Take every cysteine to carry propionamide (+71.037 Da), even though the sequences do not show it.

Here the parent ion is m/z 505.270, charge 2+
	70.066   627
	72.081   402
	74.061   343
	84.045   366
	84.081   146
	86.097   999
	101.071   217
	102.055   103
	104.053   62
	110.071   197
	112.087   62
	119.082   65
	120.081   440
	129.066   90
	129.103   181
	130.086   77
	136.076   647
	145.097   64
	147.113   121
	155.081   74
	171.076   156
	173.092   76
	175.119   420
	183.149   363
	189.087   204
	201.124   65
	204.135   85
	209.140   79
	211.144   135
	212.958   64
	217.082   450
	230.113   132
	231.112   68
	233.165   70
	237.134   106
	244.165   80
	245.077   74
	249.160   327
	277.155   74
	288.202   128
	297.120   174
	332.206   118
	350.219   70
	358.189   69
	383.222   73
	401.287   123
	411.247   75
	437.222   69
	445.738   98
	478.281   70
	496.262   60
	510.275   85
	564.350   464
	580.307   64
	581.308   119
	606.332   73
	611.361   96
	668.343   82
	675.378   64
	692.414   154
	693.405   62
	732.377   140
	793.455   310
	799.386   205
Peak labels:
175.119	y1 +R
288.202	y2 +L
401.287	y3 +L
564.350	y4 +Y
692.414	y5 +Q
793.455	y6 +T
217.082	b2 +TD
675.378	y5-NH3
445.738	y7-H2O²⁺
74.061	a1
189.087	a2
496.262	prec-H2O²⁺
84.045	immonium Q-NH3
86.097	immonium L/I
101.071	immonium Q
112.087	immonium R-NH3
136.076	immonium Y
Top hit: TDTQYLLR
Match confidence: 99%
Alternatives: n/a
Calculated monoisotopic mass: 1008.5240 Da
Matched intensity: 45%
Bonds covered: 6 of 7
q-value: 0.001
Order not fixed by the main ion series: T1-D2

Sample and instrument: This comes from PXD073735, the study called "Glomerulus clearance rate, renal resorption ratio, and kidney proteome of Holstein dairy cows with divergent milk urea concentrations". The sample was taken from Bos taurus. The study asks why Holstein dairy cows with high milk urea concentrations have lower renal clearance of urea, uric acid and creatinine. It compares renal clearance and the kidney cortex and medulla proteome of 9 high-milk-urea cows with 9 low-milk-urea cows kept on the same diet. Recorded for this sample: strain: German Holstein; material: kidney cortex and medulla; medium: total mixed ration, 15% crude protein. For digestion, trypsin was used. The mass spectrometer was Q Exactive HF.